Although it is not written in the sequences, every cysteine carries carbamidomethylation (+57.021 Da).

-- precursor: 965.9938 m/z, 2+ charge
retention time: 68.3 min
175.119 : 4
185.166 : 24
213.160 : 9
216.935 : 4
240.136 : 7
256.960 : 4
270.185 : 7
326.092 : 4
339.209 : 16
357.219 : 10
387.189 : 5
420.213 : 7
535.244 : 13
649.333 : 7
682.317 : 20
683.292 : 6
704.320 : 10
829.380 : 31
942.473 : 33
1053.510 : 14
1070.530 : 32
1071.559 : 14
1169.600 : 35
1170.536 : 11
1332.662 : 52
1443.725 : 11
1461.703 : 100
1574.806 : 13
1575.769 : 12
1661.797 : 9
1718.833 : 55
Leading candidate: IVGSIEYVQLFFDESGK
Assignment confidence: 99%
Could also be: -
Elemental formula: C90H135N19O28
Precursor mass error: +0.3 ppm
Cleavages seen: 12 of 16
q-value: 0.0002
Observed mass: 1929.973 Da
Explained peaks: a2 = 185.166, b2 = 213.160, b3 = 270.185, b4-H2O = 339.209, b4 = 357.219, y4 = 420.213, y5 = 535.244, y6 = 682.317, y7 = 829.380, y8 = 942.473, y9-NH3 = 1053.510, y9 = 1070.530, y10 = 1169.600, y11 = 1332.662, y12-H2O = 1443.725, y12 = 1461.703, y13 = 1574.806, y14 = 1661.797, y15 = 1718.833

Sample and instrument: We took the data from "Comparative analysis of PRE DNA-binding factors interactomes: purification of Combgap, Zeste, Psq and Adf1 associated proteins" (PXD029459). Sample from Drosophila melanogaster. Affinity purification coupled to mass spectrometry was used to identify proteins associated with four Polycomb Response Element DNA-binding factors (Combgap, Psq, Zeste and Adf1) in Drosophila. Nuclear extracts from S2 cells were immunoprecipitated with polyclonal antibodies against each factor or with non-immune rabbit IgG as a control, each in triplicate. Sample details: strain: S2 cells; material: nuclear extract; extract: immunoprecipitation eluate. Proteins were digested with trypsin. The spectra were recorded on Orbitrap Fusion Lumos.